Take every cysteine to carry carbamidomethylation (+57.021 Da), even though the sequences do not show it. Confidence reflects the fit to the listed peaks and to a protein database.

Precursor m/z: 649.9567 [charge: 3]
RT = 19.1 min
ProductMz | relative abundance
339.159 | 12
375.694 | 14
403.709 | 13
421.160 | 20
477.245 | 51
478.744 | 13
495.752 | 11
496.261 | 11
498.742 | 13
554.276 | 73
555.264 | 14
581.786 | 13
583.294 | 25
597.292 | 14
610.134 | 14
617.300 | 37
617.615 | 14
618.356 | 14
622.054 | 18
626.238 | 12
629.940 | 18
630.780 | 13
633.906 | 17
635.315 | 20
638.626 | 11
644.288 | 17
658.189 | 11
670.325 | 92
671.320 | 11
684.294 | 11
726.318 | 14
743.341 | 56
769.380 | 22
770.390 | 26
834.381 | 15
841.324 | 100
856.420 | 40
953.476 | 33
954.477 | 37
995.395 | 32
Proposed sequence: GKCS(+79.97)LSQPGPSVSSPHSR
Assignment confidence: likely, 75%
Runners-up: GKCSLS(+79.97)QPGPSVSSPHSR, unlikely, 15%
The fragments leave the site open.
Source protein: Nesprin-1 (SYNE1, Q8NF91); Location: 8701-8718; Taxon: Homo sapiens; Observed mass: 1946.848 Da
Annotation (first sequence): 421.160 -> b7^2+, 477.245 -> y9^2+, 496.261 -> y4, 554.276 -> y11^2+, 583.294 -> y5, 617.300 -> prec-H3PO4^3+, 626.238 -> b5, 630.780 -> b12-H2O^2+, 644.288 -> prec-NH3^3+, 670.325 -> y6, 743.341 -> b7-H3PO4, 769.380 -> y7, 841.324 -> b7, 856.420 -> y8, 953.476 -> y9, 954.477 -> y9 iso1, 995.395 -> b9

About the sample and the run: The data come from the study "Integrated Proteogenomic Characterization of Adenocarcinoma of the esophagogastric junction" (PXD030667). The sample comes from Homo sapiens. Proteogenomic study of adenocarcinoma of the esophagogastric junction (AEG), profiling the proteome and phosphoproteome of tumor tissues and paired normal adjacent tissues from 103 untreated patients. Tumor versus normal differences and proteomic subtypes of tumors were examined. Proteins were digested with trypsin. The measurements were made on autoflex.